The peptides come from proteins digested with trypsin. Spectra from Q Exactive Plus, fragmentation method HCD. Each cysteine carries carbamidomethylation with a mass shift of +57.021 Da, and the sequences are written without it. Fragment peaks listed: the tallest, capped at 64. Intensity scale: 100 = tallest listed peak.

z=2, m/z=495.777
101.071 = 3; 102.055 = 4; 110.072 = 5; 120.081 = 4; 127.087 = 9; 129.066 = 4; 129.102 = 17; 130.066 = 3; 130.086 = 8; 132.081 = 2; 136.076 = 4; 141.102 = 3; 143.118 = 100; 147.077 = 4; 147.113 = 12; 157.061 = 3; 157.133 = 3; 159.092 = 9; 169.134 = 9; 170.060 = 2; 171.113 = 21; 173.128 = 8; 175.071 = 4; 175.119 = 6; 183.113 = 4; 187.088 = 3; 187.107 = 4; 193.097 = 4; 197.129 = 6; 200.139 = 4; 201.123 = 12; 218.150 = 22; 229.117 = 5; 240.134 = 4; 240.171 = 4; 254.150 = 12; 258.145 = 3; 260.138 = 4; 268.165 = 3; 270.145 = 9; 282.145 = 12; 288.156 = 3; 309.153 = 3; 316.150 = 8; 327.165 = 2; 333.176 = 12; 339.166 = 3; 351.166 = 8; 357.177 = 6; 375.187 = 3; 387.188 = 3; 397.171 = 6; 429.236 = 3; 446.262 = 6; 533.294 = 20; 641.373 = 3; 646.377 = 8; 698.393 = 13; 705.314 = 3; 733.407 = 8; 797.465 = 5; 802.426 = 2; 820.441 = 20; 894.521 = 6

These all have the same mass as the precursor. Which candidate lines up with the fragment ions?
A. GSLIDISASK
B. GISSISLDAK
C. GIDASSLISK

Answer: B

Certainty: high
Identified fragments:
y1: 147.113
y2: 218.150
y3: 333.176
y4: 446.262
y5: 533.294
y6: 646.377
y7: 733.407
y8: 820.441
b2: 171.113
b3: 258.145
y1-H2O: 129.102
y1-NH3: 130.086
y2-H2O: 200.139
y2-NH3: 201.123
y3-NH3: 316.150
y4-NH3: 429.236
y8-H2O: 802.426
b3-H2O: 240.134
b4-H2O: 327.165
a2: 143.118
int(SS-CO): 147.077
int(SS-H2O): 157.061
int(SS): 175.071
int(LD): 229.117
int(ISS-H2O): 270.145
int(ISS): 288.156
int(SSIS): 375.187
int(SLDA): 387.188